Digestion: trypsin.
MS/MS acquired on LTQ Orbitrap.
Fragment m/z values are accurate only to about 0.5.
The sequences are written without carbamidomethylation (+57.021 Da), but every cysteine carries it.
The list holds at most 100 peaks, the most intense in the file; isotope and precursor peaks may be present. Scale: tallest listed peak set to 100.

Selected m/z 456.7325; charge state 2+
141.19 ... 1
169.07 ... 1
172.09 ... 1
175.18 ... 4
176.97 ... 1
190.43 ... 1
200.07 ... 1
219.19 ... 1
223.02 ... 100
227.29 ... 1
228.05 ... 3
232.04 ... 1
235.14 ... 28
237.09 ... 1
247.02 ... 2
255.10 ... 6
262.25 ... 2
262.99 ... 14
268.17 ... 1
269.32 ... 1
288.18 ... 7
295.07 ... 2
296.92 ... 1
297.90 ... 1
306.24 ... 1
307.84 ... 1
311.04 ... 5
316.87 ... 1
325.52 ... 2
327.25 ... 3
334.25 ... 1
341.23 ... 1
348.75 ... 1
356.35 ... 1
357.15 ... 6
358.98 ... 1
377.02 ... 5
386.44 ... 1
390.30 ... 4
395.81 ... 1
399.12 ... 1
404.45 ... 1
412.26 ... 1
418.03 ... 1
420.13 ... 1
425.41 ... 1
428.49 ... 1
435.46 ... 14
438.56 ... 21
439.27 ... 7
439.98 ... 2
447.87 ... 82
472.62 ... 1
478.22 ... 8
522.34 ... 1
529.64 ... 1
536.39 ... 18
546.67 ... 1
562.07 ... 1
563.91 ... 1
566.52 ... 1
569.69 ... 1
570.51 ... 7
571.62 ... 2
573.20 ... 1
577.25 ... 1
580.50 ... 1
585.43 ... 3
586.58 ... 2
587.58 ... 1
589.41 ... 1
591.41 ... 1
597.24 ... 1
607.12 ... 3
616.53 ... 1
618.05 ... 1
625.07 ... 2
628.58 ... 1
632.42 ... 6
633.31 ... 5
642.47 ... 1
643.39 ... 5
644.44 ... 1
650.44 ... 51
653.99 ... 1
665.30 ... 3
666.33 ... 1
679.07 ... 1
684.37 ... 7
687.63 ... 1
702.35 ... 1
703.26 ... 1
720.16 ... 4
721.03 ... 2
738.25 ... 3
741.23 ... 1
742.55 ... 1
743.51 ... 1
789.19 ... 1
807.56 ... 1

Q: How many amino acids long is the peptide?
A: Residues: 7.

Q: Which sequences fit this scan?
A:
#1 DFNTFIR (0.99)

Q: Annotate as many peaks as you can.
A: 175.18 (y(1)) | 235.14 (a(2)) | 262.99 (b(2)) | 288.18 (y(2)) | 377.02 (b(3)) | 435.46 (y(3)) | 447.87 (precursor-H2O^2) | 478.22 (b(4)) | 536.39 (y(4)) | 632.42 (y(5)-H2O) | 650.44 (y(5)) | 738.25 (b(6))

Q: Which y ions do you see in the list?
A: y1, y2, y3, y4 and y5.